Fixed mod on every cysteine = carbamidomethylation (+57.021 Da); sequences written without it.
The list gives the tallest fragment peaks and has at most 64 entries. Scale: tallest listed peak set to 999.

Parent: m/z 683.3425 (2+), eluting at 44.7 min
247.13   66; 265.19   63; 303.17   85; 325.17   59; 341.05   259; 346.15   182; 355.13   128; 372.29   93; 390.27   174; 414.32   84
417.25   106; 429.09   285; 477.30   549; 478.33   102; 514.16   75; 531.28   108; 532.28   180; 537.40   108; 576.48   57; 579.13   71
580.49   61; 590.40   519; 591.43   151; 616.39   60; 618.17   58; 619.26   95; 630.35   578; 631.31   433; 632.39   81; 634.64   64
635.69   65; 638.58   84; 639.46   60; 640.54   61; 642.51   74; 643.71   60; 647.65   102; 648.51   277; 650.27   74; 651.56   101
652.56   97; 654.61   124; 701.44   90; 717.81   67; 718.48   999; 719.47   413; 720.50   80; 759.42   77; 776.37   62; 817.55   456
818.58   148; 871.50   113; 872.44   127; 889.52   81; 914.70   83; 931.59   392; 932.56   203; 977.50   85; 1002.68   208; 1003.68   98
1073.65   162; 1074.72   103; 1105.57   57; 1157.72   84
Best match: EYAANVQLSSGAR
Est. probability: 0.99
Modified residues: none | Molecular formula: C57H92N18O21 | Precursor error: +1.5 ppm | Explained intensity: 68% | Bond coverage: 9 of 12 | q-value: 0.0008 | From protein: 1-deoxy-D-xylulose 5-phosphate reductoisomerase, chloroplastic (DXR, Q9XFS9) | Location: 461-473 | Organism: Arabidopsis thaliana | Measured neutral mass: 1364.670 Da | Order not shown by the fragments: E1-Y2, G11-R13
Peak annotations:
m/z 265.19: a2
m/z 303.17: y3
m/z 346.15: b3-H2O
m/z 372.29: y4-H2O
m/z 390.27: y4
m/z 417.25: b4-H2O
m/z 477.30: y5
m/z 478.33: y5 M+1
m/z 531.28: b5-H2O
m/z 532.28: b5-NH3
m/z 537.40: y11 2+
m/z 590.40: y6
m/z 591.43: y6 M+1
m/z 630.35: b6-H2O
m/z 648.51: b6
m/z 701.44: y7-NH3
m/z 718.48: y7
m/z 719.47: y7 M+1
m/z 759.42: b7-NH3
m/z 776.37: b7
m/z 817.55: y8
m/z 818.58: y8 M+1
m/z 871.50: b8-H2O
m/z 872.44: b8-NH3
m/z 889.52: b8
m/z 931.59: y9
m/z 932.56: y9 M+1
m/z 1002.68: y10
m/z 1003.68: y10 M+1
m/z 1073.65: y11
m/z 1074.72: y11 M+1

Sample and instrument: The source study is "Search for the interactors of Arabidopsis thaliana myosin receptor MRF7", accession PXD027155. The biological material was derived from Arabidopsis thaliana. Conditions of this sample: strain: Col-0; material: whole seedlings; genotype: overexpression of GFP-MRF7; treatment: GFP-Trap pull-down; time: 2 weeks; medium: half-strength MS agar; extract: GFP-Trap co-immunoprecipitate, in-gel trypsin digest. The protease used was trypsin. Acquisition details: instrument LTQ Orbitrap Velos, fragmentation CID. Fragments were measured at unit resolution, so match them within 0.5 m/z.